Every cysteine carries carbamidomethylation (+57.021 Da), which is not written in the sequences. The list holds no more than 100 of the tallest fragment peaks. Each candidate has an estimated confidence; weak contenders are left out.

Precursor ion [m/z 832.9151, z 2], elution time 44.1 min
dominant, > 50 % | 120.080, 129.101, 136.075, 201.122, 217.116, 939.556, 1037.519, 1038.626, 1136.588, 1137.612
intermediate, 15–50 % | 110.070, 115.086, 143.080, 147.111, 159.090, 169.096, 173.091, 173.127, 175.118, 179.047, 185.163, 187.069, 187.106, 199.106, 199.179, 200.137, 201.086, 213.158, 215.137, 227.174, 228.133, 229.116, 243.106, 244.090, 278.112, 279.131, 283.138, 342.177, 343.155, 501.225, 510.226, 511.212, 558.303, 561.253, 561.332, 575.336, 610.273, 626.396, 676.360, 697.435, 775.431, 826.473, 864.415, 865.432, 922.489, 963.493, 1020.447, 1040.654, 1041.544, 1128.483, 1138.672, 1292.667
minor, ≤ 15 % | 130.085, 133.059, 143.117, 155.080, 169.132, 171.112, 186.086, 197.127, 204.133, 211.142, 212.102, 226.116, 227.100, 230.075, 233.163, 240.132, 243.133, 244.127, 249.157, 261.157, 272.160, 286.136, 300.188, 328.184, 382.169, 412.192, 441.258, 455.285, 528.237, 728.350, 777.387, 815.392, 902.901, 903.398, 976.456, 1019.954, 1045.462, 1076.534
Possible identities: {"AEGDGVVDFVDATTIR": "99%"}
Modifications: none
Chemical formula: C71H113N19O27
Mass error: +6.2 ppm
Share of listed intensity explained: 21%
Backbone bonds with an ion: 9 of 15
Precursor neutral mass: 1663.816 Da
Termini: one end was not made by the enzyme
Annotation: {"y1": 175.118, "y5": 561.332, "y6": 676.360, "y7": 775.431, "y8": 922.489, "y9": 1037.519, "y10": 1136.588, "y12": 1292.667, "b2": 201.086, "b6-H2O": 511.212, "a2": 173.091, "int GDG": 230.075, "int VDA": 286.136, "imm(F)": 120.080}

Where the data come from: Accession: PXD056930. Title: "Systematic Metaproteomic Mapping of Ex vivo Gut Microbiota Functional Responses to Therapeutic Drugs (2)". Digestion enzyme: trypsin. Acquired on Orbitrap Exploris 480 with HCD.